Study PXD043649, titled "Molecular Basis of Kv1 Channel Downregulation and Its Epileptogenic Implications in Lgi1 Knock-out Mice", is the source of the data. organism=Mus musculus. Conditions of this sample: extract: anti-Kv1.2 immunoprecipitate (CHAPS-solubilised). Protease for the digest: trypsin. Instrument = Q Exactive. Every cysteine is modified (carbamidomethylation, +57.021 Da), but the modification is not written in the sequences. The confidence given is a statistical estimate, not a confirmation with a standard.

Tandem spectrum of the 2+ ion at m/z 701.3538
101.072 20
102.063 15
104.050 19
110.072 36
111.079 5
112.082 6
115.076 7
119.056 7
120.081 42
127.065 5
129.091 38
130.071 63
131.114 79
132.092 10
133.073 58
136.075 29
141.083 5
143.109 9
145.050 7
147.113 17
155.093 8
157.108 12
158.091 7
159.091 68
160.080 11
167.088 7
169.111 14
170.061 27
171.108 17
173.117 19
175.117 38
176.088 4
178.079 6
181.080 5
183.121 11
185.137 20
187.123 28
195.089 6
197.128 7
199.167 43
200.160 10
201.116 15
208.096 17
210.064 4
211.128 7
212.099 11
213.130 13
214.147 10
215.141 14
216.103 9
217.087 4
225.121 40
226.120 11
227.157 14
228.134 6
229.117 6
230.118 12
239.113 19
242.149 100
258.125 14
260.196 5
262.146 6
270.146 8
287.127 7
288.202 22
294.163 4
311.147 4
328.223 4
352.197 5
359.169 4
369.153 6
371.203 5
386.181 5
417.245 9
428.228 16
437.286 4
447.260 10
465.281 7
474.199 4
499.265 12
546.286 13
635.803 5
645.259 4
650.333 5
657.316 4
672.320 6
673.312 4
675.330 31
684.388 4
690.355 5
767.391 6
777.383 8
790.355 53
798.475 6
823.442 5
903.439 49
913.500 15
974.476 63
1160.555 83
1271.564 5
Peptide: LQWAIDEEELR (confidence 99%)
Mods: none
Molecular formula: C62H96N16O21
Precursor error: -0.4 ppm
Share of listed intensity explained: 38%
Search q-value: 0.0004
Protein: PH and SEC7 domain-containing protein 1 (Psd, Q5DTT2)
Protein positions: 708-718
Species: Mus musculus
Observed mass: 1400.693 Da
Order taken from the database: L1-Q2
Peak assignments: b2 (242.149), y9 (1160.555), imm W (159.091), y8 (974.476), y6 (790.355), y7 (903.439), b2-NH3 (225.121), y1 (175.117), y5 (675.330), y2 (288.202), imm Q (101.072), b3 (428.228), y4 (546.286), y1-H2O (157.108), b4 (499.265), y3 (417.245), y1-NH3 (158.091), int(QWA) (386.181), y10-H2O++ (635.803), y5-H2O (657.316)